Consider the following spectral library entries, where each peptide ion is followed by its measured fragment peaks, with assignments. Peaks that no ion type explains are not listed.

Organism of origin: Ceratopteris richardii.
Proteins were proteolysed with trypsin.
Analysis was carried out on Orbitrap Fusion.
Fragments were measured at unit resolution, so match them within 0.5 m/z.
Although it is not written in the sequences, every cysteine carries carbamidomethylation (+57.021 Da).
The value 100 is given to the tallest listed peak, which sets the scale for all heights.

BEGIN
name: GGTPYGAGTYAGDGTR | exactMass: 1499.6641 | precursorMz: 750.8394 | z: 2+
(316.2,5) <y3-17>
(333.3,6) <y3>
(505.2,10) <y5>
(515.2,5) <b6-18>
(559.2,5) <y6-17>
(576.3,25) <y6>
(577.3,8) <y6+i>
(585.9,26) <y12-18(2+) or b7-18>
(604.1,5) <b7>
(634.2,14) <y13-18(2+)>
(643.4,100) <y13(2+)>
(685.1,11) <y14-18(2+)>
(694.0,13) <y14(2+)>
(739.2,10) <y7>
(741.6,75) <p-18(2+)>
(897.6,26) <y9>
(898.4,7) <y9+i>
(907.3,5) <b10-18>
(1025.3,14) <y11>
(1026.3,6) <y11+i>
(1285.5,7) <y13>
END
Probability: 99%